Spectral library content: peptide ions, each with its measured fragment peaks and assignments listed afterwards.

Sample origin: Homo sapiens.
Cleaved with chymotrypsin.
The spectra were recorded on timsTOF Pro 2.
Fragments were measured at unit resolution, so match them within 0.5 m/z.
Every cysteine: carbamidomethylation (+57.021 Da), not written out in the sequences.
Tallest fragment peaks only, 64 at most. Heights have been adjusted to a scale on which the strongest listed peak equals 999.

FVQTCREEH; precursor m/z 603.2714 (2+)
[1052.46, 122]
[1051.46, 235] b8+i
[1050.45, 279] b8
[1050.43, 62]
[1022.47, 107] a8
[988.61, 60]
[961.42, 103]
[961.39, 66]
[960.39, 460] y7+i
[959.39, 999] y7
[944.38, 55]
[926.33, 75]
[904.41, 71] b7-NH3
[902.43, 71]
[832.36, 192] y6+i
[831.35, 687] y6
[822.34, 123]
[805.33, 79]
[804.34, 135]
[793.39, 56]
[787.29, 56]
[731.30, 116]
[730.36, 77]
[730.31, 134] y5
[727.28, 50]
[695.30, 106]
[675.43, 79]
[675.32, 62]
[647.32, 55]
[595.28, 411]
[594.80, 180]
[594.78, 102]
[594.29, 160] precursor-H2O^2
[586.29, 57]
[581.29, 60]
[580.29, 103]
[571.79, 50]
[570.29, 65] y4
[560.32, 48]
[557.79, 52]
[534.75, 55]
[532.82, 87]
[532.80, 62]
[530.27, 288]
[529.76, 444] y8^2
[512.25, 103]
[495.26, 61]
[492.76, 48]
[481.23, 198]
[480.73, 390]
[480.23, 470] y7^2
[476.27, 54] b4
[472.22, 376]
[471.72, 65]
[471.22, 237]
[463.22, 128]
[462.71, 119]
[449.71, 86]
[406.16, 71]
[396.19, 52] y3-H2O
[375.23, 104] b3
[372.26, 70]
[219.19, 72]
[219.18, 84] a2
ID confidence: firm

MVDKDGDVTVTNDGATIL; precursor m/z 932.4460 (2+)
[1060.50, 518] b10
[1050.50, 249]
[961.46, 239]
[961.42, 699] b9
[934.97, 368]
[934.46, 235]
[924.43, 327]
[923.44, 430] precursor-H2O^2
[914.94, 474]
[904.48, 454]
[896.80, 368]
[882.95, 269]
[874.44, 235]
[870.41, 307]
[866.91, 413] y17^2 or b17^2
[860.38, 760] b8
[859.41, 334]
[849.40, 266]
[836.38, 549]
[817.36, 542] y16^2
[814.93, 372]
[811.37, 501]
[810.88, 815]
[810.37, 447]
[808.38, 276] y16-H2O^2
[807.89, 310]
[805.43, 426] y8+i
[804.42, 873] y8
[801.88, 419]
[801.86, 972]
[794.37, 358]
[791.37, 454]
[783.38, 235]
[783.27, 314]
[779.35, 280]
[772.44, 297]
[770.85, 242]
[766.93, 310]
[764.41, 345]
[764.39, 310]
[760.35, 430]
[751.34, 300]
[746.40, 245]
[724.34, 242] b14^2
[716.85, 280]
[674.33, 358]
[649.35, 242]
[642.32, 334]
[615.85, 416]
[615.34, 297]
[596.32, 256]
[588.85, 378]
[581.30, 396]
[577.29, 283]
[558.30, 317]
[557.29, 239]
[535.32, 242]
[489.31, 297]
[459.26, 345]
[440.18, 256]
[439.18, 999]
[376.25, 392]
[346.26, 276] y3
[207.15, 334]
ID confidence: firm

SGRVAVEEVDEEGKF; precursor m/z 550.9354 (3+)
[1042.50, 58] b10
[952.43, 205] y8
[934.41, 62] y8-H2O
[830.43, 70]
[829.43, 493] b8+i
[828.43, 999] b8
[824.40, 69] y7+i
[823.39, 574] y7
[810.42, 67] b8-H2O
[773.88, 68]
[732.90, 72]
[732.40, 69]
[728.38, 64]
[725.33, 662]
[724.33, 894] y6
[706.32, 51] y6-H2O
[700.39, 301] b7+i
[699.40, 893] b7
[693.29, 53]
[664.84, 52]
[614.89, 51]
[610.31, 158]
[609.31, 153] y5
[571.36, 159] b6+i
[570.36, 572] b6
[561.29, 67]
[556.82, 53]
[555.32, 63]
[544.29, 52]
[542.37, 68] a6
[541.76, 60]
[536.96, 90]
[532.26, 81] y9-H2O^2
[522.28, 70]
[521.38, 52]
[518.28, 116]
[517.95, 54]
[513.64, 51]
[512.54, 51]
[490.26, 55]
[483.32, 70]
[481.28, 94]
[480.27, 210] y4
[472.30, 76] b5+i
[471.29, 331] b5
[464.77, 63]
[464.28, 58]
[463.27, 98] y4-NH3
[450.78, 57]
[449.92, 54]
[443.91, 69]
[437.56, 52]
[426.23, 64]
[414.74, 296] b8^2
[412.23, 103] y7^2
[405.74, 65]
[401.74, 68]
[369.55, 52]
[355.20, 62]
[352.24, 67]
[351.23, 103] y3
[350.23, 145] b7^2
[301.20, 62] b3
[236.19, 60] b5^2
ID confidence: firm

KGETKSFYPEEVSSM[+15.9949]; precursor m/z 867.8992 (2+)
[1018.25, 89]
[987.47, 94]
[942.49, 141] b8+i
[941.48, 455] b8
[883.17, 115]
[869.96, 93]
[869.94, 94]
[869.91, 999]
[860.91, 83]
[859.90, 166]
[859.39, 196]
[858.90, 118]
[858.89, 194] precursor-H2O^2
[858.42, 84]
[855.22, 93]
[852.35, 93]
[850.27, 99]
[838.40, 92]
[837.41, 94]
[836.41, 134]
[836.22, 116]
[835.93, 104]
[835.90, 376]
[830.35, 93]
[810.36, 85]
[795.34, 232]
[794.37, 99]
[794.34, 446] y7
[785.38, 269]
[778.42, 105] b7
[776.37, 223]
[768.81, 107]
[766.83, 90]
[758.23, 103]
[747.22, 128]
[741.88, 125]
[741.34, 115]
[738.89, 88]
[736.22, 84]
[732.35, 81]
[715.41, 85]
[703.78, 81]
[701.84, 95]
[699.36, 116]
[698.36, 220]
[697.29, 102] y6
[692.73, 120]
[680.67, 93]
[675.86, 95]
[658.81, 85]
[649.33, 103]
[641.38, 88]
[631.77, 114]
[613.21, 89]
[596.65, 152]
[566.25, 229]
[562.22, 92]
[539.83, 93]
[455.24, 105]
[446.25, 84]
[420.19, 96]
[356.18, 151]
[344.20, 134]
[340.14, 107] y3
ID confidence: firm

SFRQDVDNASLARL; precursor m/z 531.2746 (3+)
[1033.46, 76] b9
[963.43, 48]
[962.43, 57] b8
[860.46, 77]
[860.43, 56] y8+i
[859.46, 88] y8
[859.43, 50]
[849.40, 194]
[848.39, 222] b7
[843.46, 72]
[761.37, 56]
[745.45, 153]
[744.45, 151] y7
[734.38, 184]
[733.38, 215] b6
[727.42, 65]
[727.36, 46]
[692.86, 50]
[682.87, 57]
[679.38, 54] y12^2
[679.35, 45]
[670.87, 65]
[640.40, 48]
[635.31, 117] b5+i
[634.31, 318] b5
[631.42, 98] y6+i
[630.41, 294] y6
[626.34, 71]
[577.37, 50]
[560.38, 308] y5+i
[559.38, 999] y5
[552.27, 61]
[525.63, 59]
[524.98, 48]
[521.98, 46]
[520.75, 48]
[520.63, 62]
[520.30, 64]
[520.26, 52]
[519.63, 70]
[518.27, 51]
[517.26, 308] b9^2
[514.29, 44]
[509.25, 45]
[508.75, 45]
[498.96, 46]
[494.76, 98]
[481.75, 149] b8^2
[473.74, 96]
[473.35, 50]
[473.24, 45] y4+i
[472.35, 244] y4
[453.80, 60]
[446.27, 51]
[439.04, 44]
[427.23, 56]
[425.23, 60]
[424.73, 183] b7^2
[406.08, 60]
[400.22, 75]
[391.24, 58] b3
[360.28, 61] y3+i
[359.27, 236] y3
[353.21, 75]
ID confidence: firm

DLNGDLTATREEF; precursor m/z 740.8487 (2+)
[1252.55, 154] y11
[1235.55, 74] y11-NH3
[1139.51, 120] y10+i
[1138.52, 278] y10
[1081.50, 109] y9
[1058.51, 177]
[967.50, 305] y8+i
[966.48, 499] y8
[910.44, 100]
[888.16, 90]
[870.22, 75]
[865.40, 92]
[855.41, 119]
[854.41, 302] y7+i
[853.41, 999] y7
[845.85, 83]
[843.41, 81]
[800.38, 176] b8
[782.38, 114] b8-H2O
[753.37, 313] y6+i
[752.37, 956] y6
[750.88, 102]
[734.36, 95] y6-H2O
[732.36, 123]
[731.86, 376] precursor-H2O^2
[730.88, 91]
[729.35, 172] b7
[723.36, 79]
[722.86, 103]
[688.34, 259]
[682.34, 193] y5+i
[681.34, 717] y5
[666.33, 81]
[659.33, 170]
[658.83, 255]
[658.33, 152] b12^2
[650.36, 186]
[629.31, 111] b6+i
[628.31, 282] b6
[627.89, 90]
[627.32, 163]
[626.81, 310] y11^2
[618.31, 112]
[612.30, 108]
[611.29, 147] b6-NH3
[610.31, 125] b6-H2O
[600.32, 81] a6
[593.82, 128] b11^2
[580.29, 258] y4
[574.30, 124]
[530.30, 72]
[517.24, 80]
[517.23, 90]
[516.27, 90] b5+i
[515.23, 247] b5
[498.21, 90] b5-NH3
[483.77, 80] y8^2
[447.68, 74]
[400.21, 319] b4
[343.19, 90] b3
[327.17, 77]
[287.13, 138]
[229.15, 96] b2
[214.16, 88]
ID confidence: firm